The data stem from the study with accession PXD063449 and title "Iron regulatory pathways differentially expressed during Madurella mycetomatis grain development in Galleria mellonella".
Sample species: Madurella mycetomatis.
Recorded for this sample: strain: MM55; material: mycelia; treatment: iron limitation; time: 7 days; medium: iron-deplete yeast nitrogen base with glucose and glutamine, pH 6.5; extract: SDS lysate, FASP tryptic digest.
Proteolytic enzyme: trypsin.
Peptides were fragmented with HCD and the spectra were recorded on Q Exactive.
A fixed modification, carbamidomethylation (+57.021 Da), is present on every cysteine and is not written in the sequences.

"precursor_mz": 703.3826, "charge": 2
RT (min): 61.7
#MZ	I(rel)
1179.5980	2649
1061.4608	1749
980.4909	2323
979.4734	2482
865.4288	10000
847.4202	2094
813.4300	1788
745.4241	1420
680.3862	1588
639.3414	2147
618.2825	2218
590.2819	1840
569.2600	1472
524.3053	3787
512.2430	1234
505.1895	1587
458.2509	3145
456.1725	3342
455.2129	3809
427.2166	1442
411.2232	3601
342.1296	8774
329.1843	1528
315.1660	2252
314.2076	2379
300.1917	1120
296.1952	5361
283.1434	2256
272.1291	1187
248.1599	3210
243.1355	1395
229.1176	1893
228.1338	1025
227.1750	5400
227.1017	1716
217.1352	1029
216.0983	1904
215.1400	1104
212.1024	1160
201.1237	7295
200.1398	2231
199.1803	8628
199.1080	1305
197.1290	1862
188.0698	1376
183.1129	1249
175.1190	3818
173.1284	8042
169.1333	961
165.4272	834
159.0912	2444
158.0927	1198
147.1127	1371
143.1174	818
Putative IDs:
  LLSLNPEDLYTK, probability 99%
Theoretical neutral mass: 1404.7500 Da
Precursor error: +0.4 ppm
Intensity explained: 48%
Backbone bonds with an ion: 8 of 11
From protein: Arylamine N-acetyltransferase, pineal gland isozyme NAT-3 (MMYC01_200839, A0A175WIP1)
Taxon: Madurella mycetomatis
Peak annotations: 865.4288 is y7 | 342.1296 is internal PED | 199.1803 is a2 | 227.1750 is b2 | 296.1952 is b3-H2O | 455.2129 is internal PEDL | 524.3053 is y4 | 411.2232 is y3 | 456.1725 is internal NPED | 248.1599 is y2 | 1179.5980 is y10 | 979.4734 is y8 | 314.2076 is b3 | 315.1660 is internal SLN | 847.4202 is y7-H2O | 147.1127 is y1